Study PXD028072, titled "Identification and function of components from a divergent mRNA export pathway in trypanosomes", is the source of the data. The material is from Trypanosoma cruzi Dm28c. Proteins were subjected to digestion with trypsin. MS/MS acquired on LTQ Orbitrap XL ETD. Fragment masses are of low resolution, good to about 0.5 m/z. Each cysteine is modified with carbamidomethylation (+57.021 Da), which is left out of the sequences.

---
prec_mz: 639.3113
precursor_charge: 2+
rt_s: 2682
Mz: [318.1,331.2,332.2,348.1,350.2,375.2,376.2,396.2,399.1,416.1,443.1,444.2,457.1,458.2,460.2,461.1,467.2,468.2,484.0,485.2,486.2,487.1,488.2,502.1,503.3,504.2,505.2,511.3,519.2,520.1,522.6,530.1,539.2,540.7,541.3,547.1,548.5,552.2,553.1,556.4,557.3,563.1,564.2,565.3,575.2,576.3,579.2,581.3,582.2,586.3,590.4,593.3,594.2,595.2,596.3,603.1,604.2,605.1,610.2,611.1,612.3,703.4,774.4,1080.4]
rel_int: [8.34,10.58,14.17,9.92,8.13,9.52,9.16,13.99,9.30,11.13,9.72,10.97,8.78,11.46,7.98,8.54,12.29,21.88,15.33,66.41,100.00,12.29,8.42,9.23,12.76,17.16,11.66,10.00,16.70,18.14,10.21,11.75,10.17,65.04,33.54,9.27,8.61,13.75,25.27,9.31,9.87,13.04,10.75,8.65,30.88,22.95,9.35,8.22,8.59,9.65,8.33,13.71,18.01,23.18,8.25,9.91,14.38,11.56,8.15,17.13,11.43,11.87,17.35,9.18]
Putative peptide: [Formyl]-GLSAM[Oxidation]AQAESLR
Conf.: 75%
Also possible: GLS[Formyl]AM[Oxidation]AQAESLR, probability 10%
Peaks accounted for (top candidate): y3 at 375.2, y10^2 at 540.7, b5-H2O at 486.2, b5 or y4 at 504.2, b6-H2O or y5-H2O at 557.3, y5 or b6 at 575.2, y6 or b7 at 703.4, y7 or b8 at 774.4, b5-H2O M+1 at 487.1